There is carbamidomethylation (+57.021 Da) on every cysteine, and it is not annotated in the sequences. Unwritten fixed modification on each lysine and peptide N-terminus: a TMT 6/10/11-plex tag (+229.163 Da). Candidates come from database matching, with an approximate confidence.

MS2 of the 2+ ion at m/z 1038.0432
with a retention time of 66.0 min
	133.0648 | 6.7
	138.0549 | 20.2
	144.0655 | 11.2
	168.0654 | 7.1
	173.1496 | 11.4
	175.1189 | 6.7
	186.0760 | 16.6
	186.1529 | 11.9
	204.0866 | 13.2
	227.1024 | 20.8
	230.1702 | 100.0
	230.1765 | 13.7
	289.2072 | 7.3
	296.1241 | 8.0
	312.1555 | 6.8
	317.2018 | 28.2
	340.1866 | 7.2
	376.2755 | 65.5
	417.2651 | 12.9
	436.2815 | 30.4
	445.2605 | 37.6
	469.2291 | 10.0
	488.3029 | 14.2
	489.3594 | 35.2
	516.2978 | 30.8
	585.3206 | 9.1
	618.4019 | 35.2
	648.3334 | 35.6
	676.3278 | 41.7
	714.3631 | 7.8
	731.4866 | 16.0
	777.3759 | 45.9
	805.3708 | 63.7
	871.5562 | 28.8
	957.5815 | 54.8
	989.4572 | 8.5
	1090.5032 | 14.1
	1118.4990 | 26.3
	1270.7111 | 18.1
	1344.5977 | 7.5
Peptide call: SQACEPSEPEIEIK (99%)
Modified residues: only the fixed ones
Theoretical neutral mass: 2074.0658 Da
Error: +2.9 ppm
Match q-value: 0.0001
Protein match: DNA (cytosine-5)-methyltransferase 1 (DNMT1, P26358)
Location: 1122-1135
Order not fixed by the main ion series: P6-S7, P9-E10
What each peak is:
	133.0648 | 6.7 none
	138.0549 | 20.2 none
	144.0655 | 11.2 none
	168.0654 | 7.1 none
	173.1496 | 11.4 none
	175.1189 | 6.7 none
	186.0760 | 16.6 none
	186.1529 | 11.9 none
	204.0866 | 13.2 none
	227.1024 | 20.8 int EP
	230.1702 | 100.0 whole tag
	230.1765 | 13.7 none
	289.2072 | 7.3 a1
	296.1241 | 8.0 none
	312.1555 | 6.8 none
	317.2018 | 28.2 b1
	340.1866 | 7.2 int PEI
	376.2755 | 65.5 y1
	417.2651 | 12.9 a2
	436.2815 | 30.4 none
	445.2605 | 37.6 b2
	469.2291 | 10.0 int EPEI
	488.3029 | 14.2 a3
	489.3594 | 35.2 y2
	516.2978 | 30.8 b3
	585.3206 | 9.1 none
	618.4019 | 35.2 y3
	648.3334 | 35.6 a4
	676.3278 | 41.7 b4
	714.3631 | 7.8 none
	731.4866 | 16.0 y4
	777.3759 | 45.9 a5
	805.3708 | 63.7 b5
	871.5562 | 28.8 none
	957.5815 | 54.8 y6
	989.4572 | 8.5 b7
	1090.5032 | 14.1 a8
	1118.4990 | 26.3 b8
	1270.7111 | 18.1 y9
	1344.5977 | 7.5 b10

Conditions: The material is from Homo sapiens. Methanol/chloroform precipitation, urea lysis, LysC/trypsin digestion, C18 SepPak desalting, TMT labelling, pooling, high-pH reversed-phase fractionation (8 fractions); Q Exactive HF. Proteins were subjected to digestion with trypsin. Setup: Q Exactive HF, HCD.